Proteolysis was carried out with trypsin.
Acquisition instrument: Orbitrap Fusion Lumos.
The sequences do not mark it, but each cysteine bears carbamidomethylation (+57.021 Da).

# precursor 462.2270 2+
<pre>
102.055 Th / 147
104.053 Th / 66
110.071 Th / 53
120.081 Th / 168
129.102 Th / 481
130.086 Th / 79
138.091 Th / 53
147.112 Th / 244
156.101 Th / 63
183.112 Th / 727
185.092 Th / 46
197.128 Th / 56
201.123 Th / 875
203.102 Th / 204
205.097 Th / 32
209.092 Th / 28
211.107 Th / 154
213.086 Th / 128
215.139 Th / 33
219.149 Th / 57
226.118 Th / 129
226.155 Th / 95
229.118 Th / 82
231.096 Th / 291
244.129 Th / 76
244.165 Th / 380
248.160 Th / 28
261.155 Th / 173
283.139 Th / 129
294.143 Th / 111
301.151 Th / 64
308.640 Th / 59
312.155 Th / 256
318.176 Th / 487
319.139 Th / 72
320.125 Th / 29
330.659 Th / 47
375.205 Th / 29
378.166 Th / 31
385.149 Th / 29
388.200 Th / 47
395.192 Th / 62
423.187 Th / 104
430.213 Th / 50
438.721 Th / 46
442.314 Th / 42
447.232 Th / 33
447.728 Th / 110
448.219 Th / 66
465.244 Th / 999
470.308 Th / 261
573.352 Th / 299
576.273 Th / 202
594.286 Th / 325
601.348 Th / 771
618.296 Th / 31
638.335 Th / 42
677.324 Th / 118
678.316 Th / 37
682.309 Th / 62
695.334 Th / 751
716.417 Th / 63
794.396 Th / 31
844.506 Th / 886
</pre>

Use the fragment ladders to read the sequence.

Charge 2+ and m/z 462.2270 put the neutral mass of the precursor at 922.439 Da.

y ions read from the C-terminal end; the starting point is water plus a proton (19.018):
y1 147.112: +128.094 = K
y2 261.155: +114.043 = N
y3 318.176: +57.021 = G
y4 465.244: +147.068 = F
y5 594.286: +129.042 = E
y6 695.334: +101.048 = T
y7 794.396: +99.062 = V
The gap from the last y ion to the whole peptide (MH+) is 129.05, which corresponds to E

The matching peptide is EVTEFGNK; 922.440 Da is its calculated mass.

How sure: 0.99
Matched peaks: 102.055 [a1], 120.081 [imm F], 129.102 [y1-18], 130.086 [y1-17], 147.112 [y1], 201.123 [a2], 203.102 [int TE-28], 205.097 [int FG], 211.107 [b2-18], 213.086 [int TE-18], 229.118 [b2], 231.096 [int TE], 244.129 [y2-17], 261.155 [y2], 301.151 [y3-17], 312.155 [b3-18], 318.176 [y3], 319.139 [int FGN], 378.166 [int TEF], 447.232 [y4-18], 448.219 [y4-17], 465.244 [y4], 576.273 [y5-18], 594.286 [y5], 677.324 [y6-18], 695.334 [y6], 794.396 [y7]